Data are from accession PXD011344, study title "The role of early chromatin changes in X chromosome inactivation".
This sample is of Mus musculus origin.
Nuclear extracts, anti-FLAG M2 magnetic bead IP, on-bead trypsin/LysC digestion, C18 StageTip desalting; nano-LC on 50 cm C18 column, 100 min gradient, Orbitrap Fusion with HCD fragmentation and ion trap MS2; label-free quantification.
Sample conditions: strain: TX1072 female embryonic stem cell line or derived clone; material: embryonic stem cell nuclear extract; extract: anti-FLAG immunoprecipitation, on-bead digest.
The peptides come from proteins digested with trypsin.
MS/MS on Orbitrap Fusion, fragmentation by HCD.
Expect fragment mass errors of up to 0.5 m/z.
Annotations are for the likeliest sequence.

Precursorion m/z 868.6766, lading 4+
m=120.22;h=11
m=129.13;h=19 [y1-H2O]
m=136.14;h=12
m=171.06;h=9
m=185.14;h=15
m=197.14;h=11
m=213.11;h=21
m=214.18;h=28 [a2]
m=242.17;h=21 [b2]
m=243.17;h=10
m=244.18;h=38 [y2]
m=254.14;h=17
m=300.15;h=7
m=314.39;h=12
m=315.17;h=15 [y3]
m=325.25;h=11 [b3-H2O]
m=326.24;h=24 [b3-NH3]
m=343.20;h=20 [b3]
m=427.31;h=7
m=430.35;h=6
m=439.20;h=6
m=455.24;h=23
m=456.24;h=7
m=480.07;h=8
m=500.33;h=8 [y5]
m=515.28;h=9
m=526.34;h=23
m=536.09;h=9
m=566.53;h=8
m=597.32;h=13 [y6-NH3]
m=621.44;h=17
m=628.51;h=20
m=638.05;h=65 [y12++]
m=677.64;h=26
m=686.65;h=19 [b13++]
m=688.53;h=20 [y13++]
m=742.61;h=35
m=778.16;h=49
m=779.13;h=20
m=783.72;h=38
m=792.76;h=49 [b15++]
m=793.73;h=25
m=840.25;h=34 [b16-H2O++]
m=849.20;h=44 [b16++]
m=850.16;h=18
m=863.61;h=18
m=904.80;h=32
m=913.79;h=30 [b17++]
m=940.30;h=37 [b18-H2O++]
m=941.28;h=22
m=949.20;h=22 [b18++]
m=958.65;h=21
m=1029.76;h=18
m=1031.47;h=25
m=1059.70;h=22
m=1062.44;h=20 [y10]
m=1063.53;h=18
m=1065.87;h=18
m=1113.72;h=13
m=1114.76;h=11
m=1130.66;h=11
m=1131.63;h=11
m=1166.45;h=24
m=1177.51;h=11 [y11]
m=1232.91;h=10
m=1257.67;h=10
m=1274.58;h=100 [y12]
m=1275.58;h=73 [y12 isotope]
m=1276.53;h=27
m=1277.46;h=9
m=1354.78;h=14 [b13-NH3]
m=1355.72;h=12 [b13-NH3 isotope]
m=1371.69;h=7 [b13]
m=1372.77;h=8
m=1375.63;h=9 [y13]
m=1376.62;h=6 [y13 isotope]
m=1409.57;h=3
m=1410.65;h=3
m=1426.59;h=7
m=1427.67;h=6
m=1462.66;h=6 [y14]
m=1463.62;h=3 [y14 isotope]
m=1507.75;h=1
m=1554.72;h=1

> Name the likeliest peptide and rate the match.
QITPPTAELHLVAPDLEALSTPDSCEENNAAPK - very high, 99%

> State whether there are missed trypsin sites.
No site was missed.

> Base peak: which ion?
The identity of the m/z 1274.58 peak is y12: the last 12 residues (PDSCEENNAAPK), charge 1+.